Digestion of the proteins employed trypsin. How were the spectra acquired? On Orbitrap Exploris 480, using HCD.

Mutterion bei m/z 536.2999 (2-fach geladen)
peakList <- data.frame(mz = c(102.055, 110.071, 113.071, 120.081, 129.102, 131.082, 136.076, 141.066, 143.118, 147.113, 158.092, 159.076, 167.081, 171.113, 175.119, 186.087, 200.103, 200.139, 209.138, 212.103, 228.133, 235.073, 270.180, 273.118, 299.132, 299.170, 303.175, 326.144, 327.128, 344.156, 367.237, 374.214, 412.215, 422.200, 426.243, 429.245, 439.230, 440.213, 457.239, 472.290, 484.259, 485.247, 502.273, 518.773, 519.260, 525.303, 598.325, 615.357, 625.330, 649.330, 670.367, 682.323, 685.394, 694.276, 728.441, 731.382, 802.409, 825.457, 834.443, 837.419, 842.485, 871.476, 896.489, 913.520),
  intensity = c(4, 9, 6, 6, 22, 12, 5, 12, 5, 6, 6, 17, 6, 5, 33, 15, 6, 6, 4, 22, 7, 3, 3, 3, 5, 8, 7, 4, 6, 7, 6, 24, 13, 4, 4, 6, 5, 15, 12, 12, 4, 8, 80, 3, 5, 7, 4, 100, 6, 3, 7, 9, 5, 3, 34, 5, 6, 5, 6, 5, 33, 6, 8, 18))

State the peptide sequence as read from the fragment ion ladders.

For precursor m/z 536.2999 and charge 2+: neutral mass 1070.585 Da.

In the y series, reading runs from the C-terminus and begins at water plus a proton (19.018):
y1 175.119: +156.101 = R
y2 303.175: +128.056 = Q
y3 374.214: +71.039 = A
y4 502.273: +128.059 = Q
y5 615.357: +113.084 = L/I
y6 728.441: +113.084 = L/I
y7 842.485: +114.044 = N
y8 913.520: +71.035 = A
Gap between the last y ion and the whole peptide (MH+): 158.07 = tentatively A + S, or G + T, order unknown

b series, read from the N-terminus, starting from a proton (1.007):
b2 159.076: +158.069 = tentatively A + S, or G + T, order unknown
b4 344.156: +185.080 = tentatively A + N, or G + Q, order unknown
b5 457.239: +113.083 = L/I

Result: [gap 158.069]ANLLQAQR, incomplete where a mass is shown. Each L may be isoleucine.

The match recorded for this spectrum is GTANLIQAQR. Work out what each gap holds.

The gap of 158.069 is GT, calculated 158.069.
Its calculated mass is 1070.583 Da, and the precursor gives 1070.585.

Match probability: 99%
Ions assigned: 175.119 is y1; 303.175 is y2; 374.214 is y3; 502.273 is y4; 615.357 is y5; 728.441 is y6; 842.485 is y7; 913.520 is y8; 159.076 is b2; 344.156 is b4; 457.239 is b5; 158.092 is y1-NH3; 484.259 is y4-H2O; 485.247 is y4-NH3; 598.325 is y5-NH3; 825.457 is y7-NH3; 896.489 is y8-NH3; 141.066 is b2-H2O; 212.103 is b3-H2O; 326.144 is b4-H2O; 327.128 is b4-NH3; 439.230 is b5-H2O; 440.213 is b5-NH3; 131.082 is a2; 429.245 is a5; 186.087 is int AN; 200.103 is int QA; 200.139 is int NL-CO; 228.133 is int NL; 299.170 is int ANL